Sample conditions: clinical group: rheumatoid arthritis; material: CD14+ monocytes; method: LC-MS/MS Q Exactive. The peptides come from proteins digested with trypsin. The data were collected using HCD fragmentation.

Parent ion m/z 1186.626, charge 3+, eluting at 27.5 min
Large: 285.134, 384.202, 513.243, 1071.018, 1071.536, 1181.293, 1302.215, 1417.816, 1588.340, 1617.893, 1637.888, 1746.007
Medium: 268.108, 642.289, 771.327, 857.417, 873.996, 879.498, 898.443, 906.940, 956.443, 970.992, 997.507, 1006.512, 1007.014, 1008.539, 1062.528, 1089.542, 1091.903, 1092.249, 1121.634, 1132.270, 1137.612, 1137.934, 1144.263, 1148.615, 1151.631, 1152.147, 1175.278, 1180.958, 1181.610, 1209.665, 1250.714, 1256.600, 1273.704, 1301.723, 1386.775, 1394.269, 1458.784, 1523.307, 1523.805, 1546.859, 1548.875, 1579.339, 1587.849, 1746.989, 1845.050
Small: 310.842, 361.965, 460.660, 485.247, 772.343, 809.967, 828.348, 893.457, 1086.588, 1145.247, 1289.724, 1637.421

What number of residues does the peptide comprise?
Peptide length = 33 residues.

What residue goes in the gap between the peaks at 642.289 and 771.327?
Gap: 129.038 | Match: glutamate (E) | Residue mass: 129.043

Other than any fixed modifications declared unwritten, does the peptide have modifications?
No, none to report.

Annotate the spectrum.
b2+ (285.13); b3+ (384.20); a4+ (485.25); b4+ (513.24); b5+ (642.29); b6+ (771.33); b7+ (828.35); b16++ (857.42); y8+ (879.50); b17-NH3++ (898.44); b17++ (906.94); b8+ (956.44); b18++ (970.99); b19-H2O++ (997.51); b19++ (1006.51); b19++ 13C (1007.01); y9+ (1008.54); b20-NH3++ (1062.53); b20++ (1071.02); y10+ (1121.63); y22++ (1151.63); precursor-NH3+++ (1180.96); precursor-NH3+++ 13C (1181.29); b11+ (1256.60); y25++ (1301.72); y27++ (1394.27); y13+ (1417.82); y28++ (1458.78); y29++ (1523.31); y14+ (1546.86); y30-NH3++ (1579.34); y30++ (1587.85); y15+ (1617.89); y16+ (1746.01); y17+ (1845.05)

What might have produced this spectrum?
FHVEEEGKGKDASGNKVKAEPAKIEAFRASLSK
Confidence: 99%

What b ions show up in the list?
b2, b3, b4, b5, b6, b7, b8, b11, b16, b17, b18, b19 and b20.

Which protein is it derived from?
Phosphoglycerate kinase 1 (PGK1, P00558), residues 124 to 156.

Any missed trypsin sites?
6 in total, after K8, K10, K16, K18, K23 and R28.